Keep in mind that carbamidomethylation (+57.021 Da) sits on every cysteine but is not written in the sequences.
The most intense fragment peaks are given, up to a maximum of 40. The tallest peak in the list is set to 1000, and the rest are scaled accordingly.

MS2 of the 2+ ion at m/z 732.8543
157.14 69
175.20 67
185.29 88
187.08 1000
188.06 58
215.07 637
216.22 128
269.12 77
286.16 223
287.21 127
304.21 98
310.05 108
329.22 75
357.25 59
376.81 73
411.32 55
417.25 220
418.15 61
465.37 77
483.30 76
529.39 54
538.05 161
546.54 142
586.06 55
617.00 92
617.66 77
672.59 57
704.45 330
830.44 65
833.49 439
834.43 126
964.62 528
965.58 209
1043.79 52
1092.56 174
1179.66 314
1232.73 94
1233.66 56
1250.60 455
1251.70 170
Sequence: TIASQMESAELER (0.99)
Modified residues: none | Calculated monoisotopic mass: 1463.6926 Da | Mass error: +1.0 ppm | Bond coverage: 10 of 12 | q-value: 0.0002 | Protein: DNA topoisomerase 1 (topA, A0AAX3WAC4) | Protein positions: 384-396 | Observed mass: 1463.694 Da | Order not shown by the fragments: T1-I2, S8-A9
Labelled peaks: {"157.14": "y1-H2O", "175.20": "y1", "187.08": "a2", "215.07": "b2", "269.12": "b3-NH3", "286.16": "b3", "304.21": "y2", "417.25": "y3", "418.15": "y3 M+1", "483.30": "b5-H2O", "529.39": "y4-NH3", "538.05": "y9-H2O++", "546.54": "y4", "617.00": "y11-H2O++", "704.45": "y6", "830.44": "b8-H2O", "833.49": "y7", "834.43": "y7 M+1", "964.62": "y8", "965.58": "y8 M+1", "1092.56": "y9", "1179.66": "y10", "1232.73": "y11-H2O", "1250.60": "y11", "1251.70": "y11 M+1"}

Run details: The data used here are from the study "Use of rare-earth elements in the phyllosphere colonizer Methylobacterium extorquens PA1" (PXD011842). Sample species: Methylorubrum extorquens PA1. Sample details: strain: PA1; material: bacterial cells. Digestion protease: trypsin. Instrument = Orbitrap Fusion; fragmentation = HCD. Fragment tolerance: 0.5 m/z.